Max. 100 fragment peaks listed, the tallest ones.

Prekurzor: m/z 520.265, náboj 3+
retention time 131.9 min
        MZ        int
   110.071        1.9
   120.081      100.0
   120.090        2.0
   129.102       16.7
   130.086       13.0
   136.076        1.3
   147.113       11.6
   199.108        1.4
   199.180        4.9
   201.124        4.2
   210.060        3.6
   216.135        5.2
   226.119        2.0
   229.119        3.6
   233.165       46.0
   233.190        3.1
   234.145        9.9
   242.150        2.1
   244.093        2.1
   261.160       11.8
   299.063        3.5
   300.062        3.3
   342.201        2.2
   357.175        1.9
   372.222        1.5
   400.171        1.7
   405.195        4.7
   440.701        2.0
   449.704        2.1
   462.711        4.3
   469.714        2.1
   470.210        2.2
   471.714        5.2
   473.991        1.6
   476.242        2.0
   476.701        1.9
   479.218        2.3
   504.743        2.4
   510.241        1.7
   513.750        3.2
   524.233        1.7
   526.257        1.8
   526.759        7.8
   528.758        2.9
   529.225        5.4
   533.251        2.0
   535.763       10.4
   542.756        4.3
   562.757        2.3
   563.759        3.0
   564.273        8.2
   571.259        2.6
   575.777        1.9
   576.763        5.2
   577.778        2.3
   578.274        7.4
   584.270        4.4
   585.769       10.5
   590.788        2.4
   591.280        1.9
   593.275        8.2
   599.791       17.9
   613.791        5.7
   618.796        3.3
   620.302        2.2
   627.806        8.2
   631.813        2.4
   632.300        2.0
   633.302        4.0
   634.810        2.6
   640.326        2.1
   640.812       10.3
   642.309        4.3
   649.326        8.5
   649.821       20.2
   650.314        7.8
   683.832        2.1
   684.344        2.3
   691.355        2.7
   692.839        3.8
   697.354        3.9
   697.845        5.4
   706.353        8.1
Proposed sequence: unassigned
Precursor neutral mass: 1557.773 Da

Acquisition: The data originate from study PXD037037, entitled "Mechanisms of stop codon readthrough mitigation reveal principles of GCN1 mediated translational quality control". The study's record names Caenorhabditis elegans and Homo sapiens. The protease used was trypsin. Fragmentation by HCD; spectra measured on Q Exactive HF.